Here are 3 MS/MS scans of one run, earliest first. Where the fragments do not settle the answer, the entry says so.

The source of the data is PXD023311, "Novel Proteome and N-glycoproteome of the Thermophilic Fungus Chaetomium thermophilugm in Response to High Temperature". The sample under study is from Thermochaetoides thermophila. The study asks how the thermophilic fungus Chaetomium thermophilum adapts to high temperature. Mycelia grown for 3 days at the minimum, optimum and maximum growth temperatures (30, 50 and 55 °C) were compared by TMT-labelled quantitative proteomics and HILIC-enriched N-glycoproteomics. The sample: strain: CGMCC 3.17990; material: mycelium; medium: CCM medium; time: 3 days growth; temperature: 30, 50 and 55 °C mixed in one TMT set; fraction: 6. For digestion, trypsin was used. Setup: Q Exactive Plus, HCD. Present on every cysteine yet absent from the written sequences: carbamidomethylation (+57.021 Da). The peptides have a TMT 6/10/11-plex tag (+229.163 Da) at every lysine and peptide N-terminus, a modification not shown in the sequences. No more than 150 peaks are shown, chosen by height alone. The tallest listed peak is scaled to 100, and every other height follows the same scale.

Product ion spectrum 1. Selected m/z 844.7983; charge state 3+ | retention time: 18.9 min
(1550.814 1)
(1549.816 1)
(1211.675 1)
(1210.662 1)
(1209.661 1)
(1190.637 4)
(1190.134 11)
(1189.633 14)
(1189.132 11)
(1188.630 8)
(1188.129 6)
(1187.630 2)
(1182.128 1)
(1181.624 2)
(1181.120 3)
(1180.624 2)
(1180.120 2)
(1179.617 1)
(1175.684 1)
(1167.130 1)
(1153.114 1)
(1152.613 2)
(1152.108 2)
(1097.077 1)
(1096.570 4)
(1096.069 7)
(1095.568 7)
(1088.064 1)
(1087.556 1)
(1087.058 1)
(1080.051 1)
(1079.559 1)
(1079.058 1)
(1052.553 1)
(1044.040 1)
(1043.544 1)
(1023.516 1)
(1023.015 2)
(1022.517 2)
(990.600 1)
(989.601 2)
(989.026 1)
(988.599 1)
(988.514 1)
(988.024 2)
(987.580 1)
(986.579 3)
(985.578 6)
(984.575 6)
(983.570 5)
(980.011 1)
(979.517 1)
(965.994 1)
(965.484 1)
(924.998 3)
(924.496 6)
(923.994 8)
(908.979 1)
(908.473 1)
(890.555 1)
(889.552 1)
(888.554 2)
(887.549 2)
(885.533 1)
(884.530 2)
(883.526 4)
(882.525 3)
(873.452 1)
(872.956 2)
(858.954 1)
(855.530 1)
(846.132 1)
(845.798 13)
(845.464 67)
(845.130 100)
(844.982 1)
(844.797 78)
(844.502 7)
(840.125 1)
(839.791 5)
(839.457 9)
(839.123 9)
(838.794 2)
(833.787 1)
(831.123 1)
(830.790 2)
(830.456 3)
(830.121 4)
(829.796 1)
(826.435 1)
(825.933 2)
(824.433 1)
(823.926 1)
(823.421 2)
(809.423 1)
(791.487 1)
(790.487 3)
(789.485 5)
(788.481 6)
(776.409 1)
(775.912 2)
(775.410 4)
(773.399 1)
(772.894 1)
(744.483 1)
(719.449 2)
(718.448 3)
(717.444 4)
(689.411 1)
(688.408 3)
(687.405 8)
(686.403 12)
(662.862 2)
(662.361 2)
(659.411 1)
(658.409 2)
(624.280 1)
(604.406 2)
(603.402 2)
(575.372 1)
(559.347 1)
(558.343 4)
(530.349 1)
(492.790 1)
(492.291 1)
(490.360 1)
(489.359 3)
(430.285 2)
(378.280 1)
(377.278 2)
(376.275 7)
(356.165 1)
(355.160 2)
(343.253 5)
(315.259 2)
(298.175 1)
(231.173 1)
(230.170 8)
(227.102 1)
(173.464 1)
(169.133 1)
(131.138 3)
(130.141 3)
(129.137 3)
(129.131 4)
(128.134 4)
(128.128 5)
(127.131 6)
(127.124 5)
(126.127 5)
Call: unassigned

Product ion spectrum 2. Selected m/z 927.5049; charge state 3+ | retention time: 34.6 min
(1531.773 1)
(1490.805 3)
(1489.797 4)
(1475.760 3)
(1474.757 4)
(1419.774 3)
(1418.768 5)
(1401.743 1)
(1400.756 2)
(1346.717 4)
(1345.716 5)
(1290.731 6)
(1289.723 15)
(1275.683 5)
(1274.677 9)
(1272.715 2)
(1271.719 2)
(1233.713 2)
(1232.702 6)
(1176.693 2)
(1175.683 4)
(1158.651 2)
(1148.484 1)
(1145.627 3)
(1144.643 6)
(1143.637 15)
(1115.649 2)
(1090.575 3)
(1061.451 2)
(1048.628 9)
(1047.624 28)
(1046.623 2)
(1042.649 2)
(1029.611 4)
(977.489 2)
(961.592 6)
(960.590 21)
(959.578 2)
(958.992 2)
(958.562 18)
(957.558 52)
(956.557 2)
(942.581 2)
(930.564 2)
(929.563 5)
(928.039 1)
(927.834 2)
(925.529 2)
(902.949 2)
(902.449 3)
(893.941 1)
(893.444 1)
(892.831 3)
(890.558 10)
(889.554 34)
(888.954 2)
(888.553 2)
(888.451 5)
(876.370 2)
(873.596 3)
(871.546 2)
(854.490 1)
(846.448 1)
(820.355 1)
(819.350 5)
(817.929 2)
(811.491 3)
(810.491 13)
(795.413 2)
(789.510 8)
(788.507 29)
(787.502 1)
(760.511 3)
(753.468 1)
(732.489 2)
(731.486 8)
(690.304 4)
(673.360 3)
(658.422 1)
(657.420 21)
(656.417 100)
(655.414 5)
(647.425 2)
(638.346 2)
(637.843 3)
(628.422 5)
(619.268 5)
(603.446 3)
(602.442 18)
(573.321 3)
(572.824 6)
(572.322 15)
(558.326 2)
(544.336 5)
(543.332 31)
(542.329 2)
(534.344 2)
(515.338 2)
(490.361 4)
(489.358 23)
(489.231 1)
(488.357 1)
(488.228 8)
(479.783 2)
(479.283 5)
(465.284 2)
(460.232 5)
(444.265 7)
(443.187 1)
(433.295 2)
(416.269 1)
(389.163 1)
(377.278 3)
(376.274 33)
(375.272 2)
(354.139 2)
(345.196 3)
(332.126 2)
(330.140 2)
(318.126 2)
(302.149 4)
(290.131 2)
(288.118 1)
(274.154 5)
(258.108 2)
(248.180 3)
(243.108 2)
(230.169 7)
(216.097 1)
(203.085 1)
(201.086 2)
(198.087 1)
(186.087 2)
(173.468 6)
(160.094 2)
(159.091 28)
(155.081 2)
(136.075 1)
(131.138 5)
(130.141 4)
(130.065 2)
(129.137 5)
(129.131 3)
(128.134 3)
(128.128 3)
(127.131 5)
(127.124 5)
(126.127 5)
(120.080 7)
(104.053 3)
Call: DVVIPGFWM(ox)AEGGQSATGELLK as its M+1 isotope, 0.90
Ion assignments:
- 376.274: y1
- 489.358: y2
- 602.442: y3
- 731.486: y4
- 788.507: y5
- 889.554: y6
- 960.590: y7
- 1047.624: y8
- 1175.683: y9
- 1232.702: y10
- 1289.723: y11
- 1418.768: y12
- 1489.797: y13
- 345.196: b1
- 444.265: b2
- 543.332: b3
- 656.417: b4
- 753.468: b5
- 810.491: b6
- 957.558: b7
- 1143.637: b8
- 871.546: y6-18
- 942.581: y7-18
- 1029.611: y8-18
- 1158.651: y9-17
- 1271.719: y11-18
- 1400.756: y12-18
- 416.269: a2
- 515.338: a3
- 628.422: a4
- 929.563: a7
- 1115.649: a8
- 155.081: int(PG)
- 186.087: int(GQ)
- 198.087: int(QS-18)
- 201.086: int(AE)
- 216.097: int(QS)
- 243.108: int(GGQ)
- 258.108: int(AEG)
- 288.118: int(TGE)
- 302.149: int(PGF)
- 330.140: int(GGQS)
- 488.228: int(PGFW)
- 104.053: imm. M
- 120.080: imm. F
- 159.091: imm. W
- 230.169: whole tag
- 126.127: reporter ion
- 127.124: reporter ion
- 127.131: reporter ion
- 128.128: reporter ion
- 128.134: reporter ion
- 129.131: reporter ion
- 129.137: reporter ion
- 130.141: reporter ion
- 131.138: reporter ion
- 160.094: imm. W isotope
- 377.278: y1 isotope
- 489.231: int(PGFW) isotope
- 490.361: y2 isotope
- 544.336: b3 isotope
- 603.446: y3 isotope
- 657.420: b4 isotope
- 658.422: b4 2nd isotope
- 732.489: y4 isotope
- 789.510: y5 isotope
- 811.491: b6 isotope
- 890.558: y6 isotope
- 930.564: a7 isotope
- 958.562: b7 isotope
- 961.592: y7 isotope
- 1048.628: y8 isotope
- 1144.643: b8 isotope
- 1176.693: y9 isotope
- 1233.713: y10 isotope
- 1272.715: y11-18 isotope
- 1290.731: y11 isotope
- 1419.774: y12 isotope
- 1490.805: y13 isotope

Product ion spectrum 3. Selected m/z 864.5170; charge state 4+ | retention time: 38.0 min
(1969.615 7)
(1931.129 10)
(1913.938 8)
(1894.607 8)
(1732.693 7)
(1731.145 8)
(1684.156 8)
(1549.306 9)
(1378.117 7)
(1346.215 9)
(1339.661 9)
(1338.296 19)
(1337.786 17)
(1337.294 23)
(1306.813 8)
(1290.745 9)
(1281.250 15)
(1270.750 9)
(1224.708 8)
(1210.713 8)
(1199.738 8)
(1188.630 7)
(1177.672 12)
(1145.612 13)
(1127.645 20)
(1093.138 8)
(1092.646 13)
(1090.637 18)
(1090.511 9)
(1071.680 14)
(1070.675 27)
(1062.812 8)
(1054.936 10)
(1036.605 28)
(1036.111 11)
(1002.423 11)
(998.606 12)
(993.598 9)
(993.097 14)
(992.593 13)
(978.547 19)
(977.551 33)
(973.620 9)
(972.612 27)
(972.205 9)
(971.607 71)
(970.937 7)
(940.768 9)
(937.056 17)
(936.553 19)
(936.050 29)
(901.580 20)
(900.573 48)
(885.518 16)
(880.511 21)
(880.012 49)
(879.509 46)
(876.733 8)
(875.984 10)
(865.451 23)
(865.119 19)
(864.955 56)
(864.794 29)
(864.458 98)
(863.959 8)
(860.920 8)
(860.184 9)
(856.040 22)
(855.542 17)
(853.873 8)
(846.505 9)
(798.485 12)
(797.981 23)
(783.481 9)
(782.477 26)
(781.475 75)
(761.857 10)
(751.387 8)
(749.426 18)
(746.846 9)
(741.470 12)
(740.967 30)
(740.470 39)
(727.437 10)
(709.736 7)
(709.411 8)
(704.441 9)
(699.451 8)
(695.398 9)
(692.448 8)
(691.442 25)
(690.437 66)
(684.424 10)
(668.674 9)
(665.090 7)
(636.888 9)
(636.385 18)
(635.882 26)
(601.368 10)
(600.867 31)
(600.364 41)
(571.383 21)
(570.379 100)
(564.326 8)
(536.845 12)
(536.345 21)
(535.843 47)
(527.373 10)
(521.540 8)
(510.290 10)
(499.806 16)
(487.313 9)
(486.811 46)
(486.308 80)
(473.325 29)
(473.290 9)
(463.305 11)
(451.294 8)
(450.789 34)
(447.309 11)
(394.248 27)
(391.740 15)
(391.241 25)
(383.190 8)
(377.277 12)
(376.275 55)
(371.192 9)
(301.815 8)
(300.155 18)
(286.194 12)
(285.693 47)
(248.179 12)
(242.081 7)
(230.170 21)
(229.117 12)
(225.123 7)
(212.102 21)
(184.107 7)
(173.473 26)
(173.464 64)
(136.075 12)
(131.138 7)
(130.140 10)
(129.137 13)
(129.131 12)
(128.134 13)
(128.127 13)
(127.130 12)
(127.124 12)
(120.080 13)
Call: LIAYPIAVEALSLIYN(deam)KDLLPNPPK as its M+1 isotope, 0.90
Ion assignments:
- 376.275: y1
- 473.325: y2
- 570.379: y3
- 285.693: y3(2+)
- 684.424: y4
- 781.475: y5
- 391.241: y5(2+)
- 740.470: y9(2+)
- 797.981: y10(2+)
- 879.509: y11(2+)
- 936.050: y12(2+)
- 992.593: y13(2+)
- 1036.111: y14(2+)
- 1092.646: y15(2+)
- 527.373: b3
- 690.437: b4
- 900.573: b6
- 971.607: b7
- 1070.675: b8
- 1270.750: b10
- 1337.294: b20(2+)
- 184.107: int(PN-28)
- 212.102: int(PN)
- 229.117: int(VE)
- 300.155: int(AVE)
- 371.192: int(AVEA)
- 473.290: int(N(deam)K)
- 510.290: int(PIAVE)
- 136.075: imm. Y
- 230.170: whole tag
- 127.124: reporter ion
- 127.130: reporter ion
- 128.127: reporter ion
- 128.134: reporter ion
- 129.131: reporter ion
- 129.137: reporter ion
- 130.140: reporter ion
- 131.138: reporter ion
- 286.194: y3(2+) isotope
- 377.277: y1 isotope
- 391.740: y5(2+) isotope
- 571.383: y3 isotope
- 691.442: b4 isotope
- 692.448: b4 2nd isotope
- 740.967: y9(2+) isotope
- 741.470: y9(2+) 2nd isotope
- 782.477: y5 isotope
- 783.481: y5 2nd isotope
- 798.485: y10(2+) isotope
- 880.012: y11(2+) isotope
- 880.511: y11(2+) 2nd isotope
- 901.580: b6 isotope
- 936.553: y12(2+) isotope
- 937.056: y12(2+) 2nd isotope
- 972.612: b7 isotope
- 973.620: b7 2nd isotope
- 993.097: y13(2+) isotope
- 993.598: y13(2+) 2nd isotope
- 1036.605: y14(2+) isotope
- 1071.680: b8 isotope
- 1093.138: y15(2+) isotope
- 1337.786: b20(2+) isotope
- 1338.296: b20(2+) 2nd isotope